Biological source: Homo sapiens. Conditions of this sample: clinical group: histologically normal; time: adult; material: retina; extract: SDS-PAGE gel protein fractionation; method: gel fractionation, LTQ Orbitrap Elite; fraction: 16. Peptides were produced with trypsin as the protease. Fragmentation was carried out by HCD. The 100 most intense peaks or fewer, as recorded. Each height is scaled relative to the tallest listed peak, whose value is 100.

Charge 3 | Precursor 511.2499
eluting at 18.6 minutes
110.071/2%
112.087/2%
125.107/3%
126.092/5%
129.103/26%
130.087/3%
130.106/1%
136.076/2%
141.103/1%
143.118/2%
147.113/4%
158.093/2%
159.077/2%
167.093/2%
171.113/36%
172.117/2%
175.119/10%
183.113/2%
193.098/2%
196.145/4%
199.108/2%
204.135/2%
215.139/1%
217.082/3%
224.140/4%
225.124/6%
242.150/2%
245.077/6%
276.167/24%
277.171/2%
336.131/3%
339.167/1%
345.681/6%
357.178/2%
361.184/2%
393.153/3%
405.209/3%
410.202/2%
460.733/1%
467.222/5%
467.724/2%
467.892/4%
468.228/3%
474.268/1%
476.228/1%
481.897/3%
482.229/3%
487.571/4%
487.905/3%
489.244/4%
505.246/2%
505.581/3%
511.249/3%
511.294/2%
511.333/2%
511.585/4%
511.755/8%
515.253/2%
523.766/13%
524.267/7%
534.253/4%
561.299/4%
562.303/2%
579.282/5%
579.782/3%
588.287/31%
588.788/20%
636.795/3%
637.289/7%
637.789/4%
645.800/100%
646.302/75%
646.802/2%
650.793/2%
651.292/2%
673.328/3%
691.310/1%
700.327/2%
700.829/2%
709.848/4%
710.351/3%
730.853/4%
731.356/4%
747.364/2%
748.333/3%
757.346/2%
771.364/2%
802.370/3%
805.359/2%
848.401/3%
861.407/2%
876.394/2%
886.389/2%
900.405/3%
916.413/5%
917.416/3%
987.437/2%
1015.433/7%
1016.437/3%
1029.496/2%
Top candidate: [+42.0106]-AKDELNEREETR [firm]
Modified residues: acetylation on the N-terminus
Calculated monoisotopic mass: 1530.7274 Da
Error: +0.3 ppm
Intensity explained: 66%
Bonds covered: 11 of 11
Protein: Retinaldehyde-binding protein 1 (RLBP1, P12271)
Protein positions: 48-59
Species: Homo sapiens
Observed mass: 1530.728 Da
Order taken from the database: none
Assigned peaks:
| m/z | ion |
|---|---|
| 112.09 | imm. R-NH3 |
| 158.09 | y(1)-NH3 |
| 175.12 | y(1) |
| 217.08 | internal DE-CO |
| 224.14 | b(2)-H2O |
| 225.12 | b(2)-NH3 |
| 242.15 | b(2) |
| 245.08 | internal DE |
| 276.17 | y(2) |
| 277.17 | y(2) 13C |
| 339.17 | b(3)-H2O |
| 345.68 | y(5)²⁺ |
| 357.18 | b(3) |
| 405.21 | y(3) |
| 410.20 | y(6)²⁺ |
| 467.22 | y(7)²⁺ |
| 467.72 | y(7)²⁺ 13C |
| 505.25 | precursor-H2O³⁺ |
| 505.58 | precursor-H2O³⁺ 13C |
| 511.25 | precursor³⁺ |
| 511.59 | precursor³⁺ 13C |
| 515.25 | y(8)-NH3²⁺ |
| 523.77 | y(8)²⁺ |
| 524.27 | y(8)²⁺ 13C |
| 534.25 | y(4) |
| 579.28 | y(9)-H2O²⁺ |
| 579.78 | y(9)-H2O²⁺ 13C |
| 588.29 | y(9)²⁺ |
| 588.79 | y(9)²⁺ 13C |
| 636.80 | y(10)-H2O²⁺ |
| 637.29 | y(10)-NH3²⁺ |
| 637.79 | y(10)-NH3²⁺ 13C |
| 645.80 | y(10)²⁺ |
| 646.30 | y(10)²⁺ 13C |
| 646.80 | y(10)²⁺ 13C2 |
| 673.33 | y(5)-NH3 |
| 709.85 | y(11)²⁺ |
| 710.35 | y(11)²⁺ 13C |
| 802.37 | y(6)-NH3 |
| 916.41 | y(7)-NH3 |
| 917.42 | y(7)-NH3 13C |
| 1029.50 | y(8)-NH3 |